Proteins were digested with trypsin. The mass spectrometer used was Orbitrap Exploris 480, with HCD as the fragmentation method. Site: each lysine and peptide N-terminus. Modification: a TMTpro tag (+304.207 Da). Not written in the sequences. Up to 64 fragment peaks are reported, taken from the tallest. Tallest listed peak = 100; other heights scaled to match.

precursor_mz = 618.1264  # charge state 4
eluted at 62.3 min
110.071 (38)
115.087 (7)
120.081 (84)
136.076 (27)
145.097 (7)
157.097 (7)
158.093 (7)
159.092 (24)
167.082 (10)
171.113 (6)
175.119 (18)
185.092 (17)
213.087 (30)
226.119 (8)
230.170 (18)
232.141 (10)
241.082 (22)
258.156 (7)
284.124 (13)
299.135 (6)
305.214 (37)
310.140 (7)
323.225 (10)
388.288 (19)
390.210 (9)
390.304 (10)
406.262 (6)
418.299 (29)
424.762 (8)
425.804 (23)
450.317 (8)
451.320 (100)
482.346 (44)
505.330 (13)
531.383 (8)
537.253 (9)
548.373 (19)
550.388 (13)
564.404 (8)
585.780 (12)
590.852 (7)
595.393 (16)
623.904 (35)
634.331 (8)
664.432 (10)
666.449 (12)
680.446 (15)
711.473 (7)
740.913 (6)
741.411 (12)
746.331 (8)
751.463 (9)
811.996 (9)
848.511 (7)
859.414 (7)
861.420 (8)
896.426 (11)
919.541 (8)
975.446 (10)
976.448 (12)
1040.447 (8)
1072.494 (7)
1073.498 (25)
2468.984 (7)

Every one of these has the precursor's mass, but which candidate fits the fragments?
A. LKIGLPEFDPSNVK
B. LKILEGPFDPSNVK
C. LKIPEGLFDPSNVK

Answer: C

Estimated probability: 99%
Fragment annotation: imm F at 120.081, PEG internal at 284.124, PSN internal at 299.135, cleaved tag at 305.214, a1 at 390.304, b1 at 418.299, y5++ at 424.762, b2++ at 425.804, y1 at 451.320, b3++ at 482.346, y2 at 550.388, b5++ at 595.393, b6++ at 623.904, y3 at 664.432, b7++ at 680.446, y4 at 751.463, y5 at 848.511